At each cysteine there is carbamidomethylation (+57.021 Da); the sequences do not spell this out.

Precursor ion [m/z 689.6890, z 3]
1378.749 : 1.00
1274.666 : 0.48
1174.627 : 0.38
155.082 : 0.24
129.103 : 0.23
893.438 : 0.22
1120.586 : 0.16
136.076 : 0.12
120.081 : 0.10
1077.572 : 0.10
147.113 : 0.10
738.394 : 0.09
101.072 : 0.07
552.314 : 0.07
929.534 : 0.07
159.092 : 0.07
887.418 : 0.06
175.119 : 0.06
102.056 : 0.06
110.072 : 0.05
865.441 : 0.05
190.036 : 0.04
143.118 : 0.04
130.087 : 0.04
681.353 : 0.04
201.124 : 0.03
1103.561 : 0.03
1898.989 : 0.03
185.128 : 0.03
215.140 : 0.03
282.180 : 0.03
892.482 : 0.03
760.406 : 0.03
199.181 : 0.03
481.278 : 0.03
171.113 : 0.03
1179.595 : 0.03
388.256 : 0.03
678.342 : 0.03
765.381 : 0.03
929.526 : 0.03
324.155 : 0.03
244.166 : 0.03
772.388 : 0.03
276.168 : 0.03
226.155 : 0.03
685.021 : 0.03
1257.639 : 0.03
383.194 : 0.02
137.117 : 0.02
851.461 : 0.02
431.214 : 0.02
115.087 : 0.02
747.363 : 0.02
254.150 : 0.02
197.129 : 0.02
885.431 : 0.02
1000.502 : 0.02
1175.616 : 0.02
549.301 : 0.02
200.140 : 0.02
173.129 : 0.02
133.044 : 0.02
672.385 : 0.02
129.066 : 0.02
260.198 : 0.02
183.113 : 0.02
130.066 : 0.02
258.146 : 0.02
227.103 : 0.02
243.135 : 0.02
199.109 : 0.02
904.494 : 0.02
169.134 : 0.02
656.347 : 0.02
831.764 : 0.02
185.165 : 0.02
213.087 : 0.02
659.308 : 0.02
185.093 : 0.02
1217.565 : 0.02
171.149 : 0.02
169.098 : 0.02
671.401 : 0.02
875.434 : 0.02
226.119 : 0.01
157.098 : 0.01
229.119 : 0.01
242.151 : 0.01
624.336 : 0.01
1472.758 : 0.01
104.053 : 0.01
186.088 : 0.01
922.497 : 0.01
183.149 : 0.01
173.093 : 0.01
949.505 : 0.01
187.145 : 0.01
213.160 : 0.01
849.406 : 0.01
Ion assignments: 101.07 -> imm(Q), 102.06 -> imm(E), 159.09 -> imm(W), 185.13 -> y_1, 282.18 -> y_2, 324.16 -> int. PPE, 383.19 -> b_7++, 481.28 -> y_4, 549.30 -> b_5, 552.31 -> y_5, 678.34 -> b_6, 738.39 -> y_6, 747.36 -> b_7-H2O, 765.38 -> b_7, 865.44 -> a_8, 875.43 -> b_8-H2O, 885.43 -> y_16-H2O++, 893.44 -> b_8, 1077.57 -> y_9, 1174.63 -> y_10
Best match: LR(+10.01)GPDESQPPELWAAQPR(+10.01) (99%)
PTMs: a heavy SILAC label on R2 and a heavy SILAC label on R18
Formula: C78[13C]12H139N19[15N]8O28
Mass error: +0.2 ppm
Source protein: Exosome component 6 (EXOSC6, A0A8V1A5A0)
Protein positions: 8-25
Precursor neutral mass: 2066.045 Da

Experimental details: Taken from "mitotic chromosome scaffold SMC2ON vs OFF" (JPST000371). Origin (species): Gallus gallus. Experimental condition: material: mitotic chromosome scaffold; silac mix: SMC2 on versus SMC2 off. Proteins were digested with trypsin. Tandem mass spectra were obtained on LTQ Orbitrap Velos.